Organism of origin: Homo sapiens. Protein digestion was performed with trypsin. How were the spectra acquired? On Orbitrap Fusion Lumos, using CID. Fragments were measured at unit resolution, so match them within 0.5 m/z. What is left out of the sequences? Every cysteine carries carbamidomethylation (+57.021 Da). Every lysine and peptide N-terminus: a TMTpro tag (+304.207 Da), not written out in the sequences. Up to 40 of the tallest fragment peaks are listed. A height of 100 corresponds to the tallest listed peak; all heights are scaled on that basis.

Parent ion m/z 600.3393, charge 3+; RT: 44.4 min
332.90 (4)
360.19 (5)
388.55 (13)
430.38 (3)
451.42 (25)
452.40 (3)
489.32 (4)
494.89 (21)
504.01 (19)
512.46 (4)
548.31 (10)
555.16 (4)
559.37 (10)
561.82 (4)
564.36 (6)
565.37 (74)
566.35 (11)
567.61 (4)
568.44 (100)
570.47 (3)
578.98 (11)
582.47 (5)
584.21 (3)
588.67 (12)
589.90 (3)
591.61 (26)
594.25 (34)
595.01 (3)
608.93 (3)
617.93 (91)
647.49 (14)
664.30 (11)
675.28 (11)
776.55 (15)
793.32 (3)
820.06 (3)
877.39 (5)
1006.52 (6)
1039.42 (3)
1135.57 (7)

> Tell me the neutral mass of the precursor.
The calculation (m/z − 1.00728) × 3 returns 1797.996 Da.

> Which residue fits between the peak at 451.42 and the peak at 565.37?
Gap: 113.95 | Match: asparagine (N) | Residue mass: 114.04

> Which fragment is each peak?
451.42 = y1 +K, 565.37 = y2 +N, 664.30 = y3 +V, 332.90 = y3^2+, 793.32 = y4 +E, 512.46 = y6^2+ +TE, 647.49 = b3 +QTI, 776.55 = b4 +E, 877.39 = b5 +T, 1006.52 = b6 +E, 504.01 = b6^2+, 1135.57 = b7 +E, 568.44 = b7^2+, 617.93 = b8^2+ +V, 548.31 = y2-17, 430.38 = b5-18^2+, 494.89 = b6-18^2+, 559.37 = b7-18^2+, 608.93 = b8-18^2+, 594.25 = parent-18^3+, 452.40 = y1 M+1, 566.35 = y2 M+1

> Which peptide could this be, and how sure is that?
  QTIETEEVNK | firm